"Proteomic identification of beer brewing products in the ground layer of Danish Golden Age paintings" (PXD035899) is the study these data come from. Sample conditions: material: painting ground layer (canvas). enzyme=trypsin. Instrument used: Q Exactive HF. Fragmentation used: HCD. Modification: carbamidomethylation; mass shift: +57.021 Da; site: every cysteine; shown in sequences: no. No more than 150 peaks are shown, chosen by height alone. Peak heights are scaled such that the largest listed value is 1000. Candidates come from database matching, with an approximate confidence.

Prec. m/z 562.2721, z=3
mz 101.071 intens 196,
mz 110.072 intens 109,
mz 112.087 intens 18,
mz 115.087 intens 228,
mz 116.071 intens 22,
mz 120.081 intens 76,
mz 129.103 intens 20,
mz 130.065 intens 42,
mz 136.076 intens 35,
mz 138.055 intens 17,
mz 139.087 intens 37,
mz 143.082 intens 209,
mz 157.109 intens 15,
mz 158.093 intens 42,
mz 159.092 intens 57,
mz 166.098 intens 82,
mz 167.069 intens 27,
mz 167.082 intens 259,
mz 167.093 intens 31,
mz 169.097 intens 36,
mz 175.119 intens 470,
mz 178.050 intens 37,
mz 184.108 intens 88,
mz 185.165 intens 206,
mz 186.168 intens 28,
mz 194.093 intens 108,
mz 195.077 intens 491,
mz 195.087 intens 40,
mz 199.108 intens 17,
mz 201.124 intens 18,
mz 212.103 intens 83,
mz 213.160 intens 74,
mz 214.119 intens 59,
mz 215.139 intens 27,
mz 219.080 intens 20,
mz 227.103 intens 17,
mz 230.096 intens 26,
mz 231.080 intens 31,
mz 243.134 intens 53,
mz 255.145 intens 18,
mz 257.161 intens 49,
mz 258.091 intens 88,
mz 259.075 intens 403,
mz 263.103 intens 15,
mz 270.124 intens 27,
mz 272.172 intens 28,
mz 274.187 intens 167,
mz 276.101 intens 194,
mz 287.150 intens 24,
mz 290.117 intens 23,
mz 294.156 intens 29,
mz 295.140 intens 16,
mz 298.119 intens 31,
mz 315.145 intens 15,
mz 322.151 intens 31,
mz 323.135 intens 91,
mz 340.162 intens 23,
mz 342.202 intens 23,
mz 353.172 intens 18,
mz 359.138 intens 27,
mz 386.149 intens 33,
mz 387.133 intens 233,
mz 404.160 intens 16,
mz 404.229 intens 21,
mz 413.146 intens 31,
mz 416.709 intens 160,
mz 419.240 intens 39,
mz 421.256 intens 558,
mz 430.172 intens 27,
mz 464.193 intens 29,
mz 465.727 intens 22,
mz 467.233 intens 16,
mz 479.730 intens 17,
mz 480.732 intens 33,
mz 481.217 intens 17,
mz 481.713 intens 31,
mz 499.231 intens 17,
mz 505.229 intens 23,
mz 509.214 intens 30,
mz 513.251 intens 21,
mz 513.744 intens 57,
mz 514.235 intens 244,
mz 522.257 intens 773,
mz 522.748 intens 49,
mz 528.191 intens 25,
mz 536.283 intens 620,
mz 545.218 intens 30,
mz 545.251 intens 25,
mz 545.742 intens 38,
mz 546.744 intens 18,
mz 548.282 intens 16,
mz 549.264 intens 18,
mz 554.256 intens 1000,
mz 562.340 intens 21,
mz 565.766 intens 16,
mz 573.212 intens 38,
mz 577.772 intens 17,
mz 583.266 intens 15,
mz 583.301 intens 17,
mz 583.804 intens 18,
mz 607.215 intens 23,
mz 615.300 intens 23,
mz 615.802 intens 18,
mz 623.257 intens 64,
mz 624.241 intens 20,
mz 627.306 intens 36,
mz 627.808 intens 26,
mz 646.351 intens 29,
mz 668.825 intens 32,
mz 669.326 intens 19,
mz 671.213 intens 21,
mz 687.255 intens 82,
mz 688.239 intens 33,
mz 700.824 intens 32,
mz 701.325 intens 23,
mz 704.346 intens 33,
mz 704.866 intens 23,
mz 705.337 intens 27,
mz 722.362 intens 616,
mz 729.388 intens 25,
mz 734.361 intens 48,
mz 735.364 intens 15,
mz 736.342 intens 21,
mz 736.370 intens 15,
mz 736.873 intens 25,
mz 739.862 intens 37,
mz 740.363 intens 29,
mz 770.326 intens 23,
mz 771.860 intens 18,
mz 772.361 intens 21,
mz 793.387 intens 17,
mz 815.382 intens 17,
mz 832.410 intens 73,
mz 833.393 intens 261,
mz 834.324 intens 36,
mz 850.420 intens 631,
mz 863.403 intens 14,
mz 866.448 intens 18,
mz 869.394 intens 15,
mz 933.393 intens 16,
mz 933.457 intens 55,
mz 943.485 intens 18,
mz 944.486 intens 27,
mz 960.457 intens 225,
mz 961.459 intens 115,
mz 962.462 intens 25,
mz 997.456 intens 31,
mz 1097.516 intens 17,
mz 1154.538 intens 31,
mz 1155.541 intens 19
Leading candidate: AAAAM[Oxidation]VGHPEWEFPR
Conf.: 99%
Also possible: none
Elemental formula: C76H109N21O21S | Theoretical neutral mass: 1683.7828 Da | Error: +6.9 ppm | Explained intensity: 19% | Backbone bonds with an ion: 13 of 14 | Observed mass: 1683.794 Da | Residues the ladder does not order: none
Peak labels:
| m/z | ion |
|---|---|
| 110.072 | immonium H |
| 112.087 | immonium R-NH3 |
| 115.087 | a2 |
| 120.081 | immonium F |
| 143.082 | b2 |
| 157.109 | y1-H2O |
| 158.093 | y1-NH3 |
| 159.092 | immonium W |
| 175.119 | y1 |
| 214.119 | b3 |
| 255.145 | y2-NH3 |
| 272.172 | y2 |
| 419.240 | y3 |
| 480.732 | y7(2+) |
| 513.251 | b6-H2O |
| 548.282 | y4 |
| 549.264 | y8(2+) |
| 577.772 | y9(2+) |
| 627.306 | y10(2+) |
| 627.808 | y10(2+) isotope |
| 668.825 | y11-CH4SO(2+) |
| 669.326 | y11-CH4SO(2+) isotope |
| 700.824 | y11(2+) |
| 701.325 | y11(2+) isotope |
| 704.346 | y12-CH4SO(2+) |
| 734.361 | y5 |
| 735.364 | y5 isotope |
| 736.342 | y12(2+) |
| 739.862 | y13-CH4SO(2+) |
| 740.363 | y13-CH4SO(2+) isotope |
| 771.860 | y13(2+) |
| 772.361 | y13(2+) isotope |
| 863.403 | y6 |
| 960.457 | y7 |
| 961.459 | y7 isotope |
| 962.462 | y7 2nd isotope |
| 1097.516 | y8 |
| 1154.538 | y9 |
| 1155.541 | y9 isotope |
Likely co-fragmented peptide: QM[Oxidation]QWDFVR (2+), giving y2 274.187, b2 276.101, b3 404.160, y3 421.256, y4 536.283, y5 722.362, y6 850.420, y7 997.456